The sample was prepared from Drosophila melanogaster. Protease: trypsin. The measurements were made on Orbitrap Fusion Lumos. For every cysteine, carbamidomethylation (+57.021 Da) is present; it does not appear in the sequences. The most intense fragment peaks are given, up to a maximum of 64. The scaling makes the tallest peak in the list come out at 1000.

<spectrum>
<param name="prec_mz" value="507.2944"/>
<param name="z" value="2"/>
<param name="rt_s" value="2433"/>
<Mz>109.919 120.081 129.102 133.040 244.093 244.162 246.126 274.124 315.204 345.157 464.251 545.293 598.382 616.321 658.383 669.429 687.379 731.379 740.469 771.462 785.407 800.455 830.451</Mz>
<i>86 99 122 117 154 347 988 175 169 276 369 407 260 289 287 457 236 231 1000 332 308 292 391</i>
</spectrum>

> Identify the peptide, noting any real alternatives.
1. CLAAGILAPK, secure, 99%

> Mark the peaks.
740.47 y8, 246.13 a2, 669.43 y7, 244.16 y2, 345.16 b3, 598.38 y6, 274.12 b2, 315.20 y3, 129.10 y1-H2O